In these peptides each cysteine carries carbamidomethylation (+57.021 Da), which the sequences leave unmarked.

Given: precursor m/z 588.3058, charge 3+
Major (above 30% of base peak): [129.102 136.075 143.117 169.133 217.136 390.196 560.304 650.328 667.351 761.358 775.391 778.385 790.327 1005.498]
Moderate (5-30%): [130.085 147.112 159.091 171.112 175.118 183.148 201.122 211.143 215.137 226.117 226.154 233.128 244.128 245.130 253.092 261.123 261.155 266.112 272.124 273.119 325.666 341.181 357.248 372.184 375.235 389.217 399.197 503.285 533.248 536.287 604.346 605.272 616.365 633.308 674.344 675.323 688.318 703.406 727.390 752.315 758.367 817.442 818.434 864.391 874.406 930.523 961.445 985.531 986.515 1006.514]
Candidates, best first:
  KPYFNQPITNGLENK 99%
Chemical formula: C80H123N21O24; Calculated mass: 1761.9050 Da; Bond coverage: 12 of 14; Measured neutral mass: 1761.896 Da
Fragment matches: 129.10 y1-H2O, 130.09 y1-NH3, 136.08 imm. Y, 143.12 int. GL-CO, 147.11 y1, 171.11 int. GL, 183.15 int. PI-CO, 211.14 int. PI, 215.14 int. IT, 226.12 int. QP, 226.15 b2, 233.13 int. PY-CO, 244.13 y2-NH3, 261.12 int. PY, 261.16 y2, 273.12 int. TNG, 325.67 b5++, 372.18 y3-H2O, 389.22 b3, 390.20 y3, 503.29 y4, 536.29 b4, 560.30 y5, 633.31 b5-NH3, 650.33 b5, 674.34 y6, 758.37 y7-NH3, 761.36 b6-NH3, 775.39 y7, 778.39 b6, 985.53 y9

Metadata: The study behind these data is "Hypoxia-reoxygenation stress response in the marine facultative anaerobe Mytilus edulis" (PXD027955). Source organism: Mytilus edulis. Sample conditions: material: digestive gland mitochondria; extract: phosphoprotein enrichment; treatment: normoxic control. Proteolysis: trypsin. These spectra were measured on Q Exactive.